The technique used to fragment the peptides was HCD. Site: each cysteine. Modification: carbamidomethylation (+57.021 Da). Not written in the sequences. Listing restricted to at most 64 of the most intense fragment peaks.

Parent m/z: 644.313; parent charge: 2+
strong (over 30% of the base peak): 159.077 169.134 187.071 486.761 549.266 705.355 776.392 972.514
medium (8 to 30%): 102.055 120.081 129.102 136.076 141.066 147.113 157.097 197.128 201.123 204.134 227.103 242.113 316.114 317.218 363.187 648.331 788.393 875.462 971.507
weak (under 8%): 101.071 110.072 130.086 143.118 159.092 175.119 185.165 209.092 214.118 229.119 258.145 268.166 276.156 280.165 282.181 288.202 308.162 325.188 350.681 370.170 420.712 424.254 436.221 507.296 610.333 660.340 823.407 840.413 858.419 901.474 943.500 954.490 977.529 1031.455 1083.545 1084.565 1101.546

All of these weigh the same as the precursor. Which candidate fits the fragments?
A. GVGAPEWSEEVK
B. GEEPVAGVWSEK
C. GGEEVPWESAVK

B
A count of matched b and y ions gives 3 for A, 12 for B and 2 for C.

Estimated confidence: 99%
Peak assignments:
* 102.055 = immonium E
* 129.102 = y(1)-H2O
* 130.086 = y(1)-NH3
* 147.113 = y(1)
* 157.097 = internal GV
* 159.077 = a(2)
* 159.092 = immonium W
* 169.134 = internal PV-CO
* 187.071 = b(2)
* 197.128 = internal PV
* 209.092 = internal EP-H2O
* 227.103 = internal EP
* 258.145 = y(2)-H2O
* 268.166 = internal PVA
* 276.156 = y(2)
* 316.114 = b(3)
* 325.188 = internal PVAG
* 363.187 = y(3)
* 424.254 = internal PVAGV
* 486.761 = y(9)^2
* 549.266 = y(4)
* 610.333 = internal PVAGVW
* 648.331 = y(5)
* 705.355 = y(6)
* 776.392 = y(7)
* 875.462 = y(8)
* 972.514 = y(9)
* 1083.545 = y(10)-H2O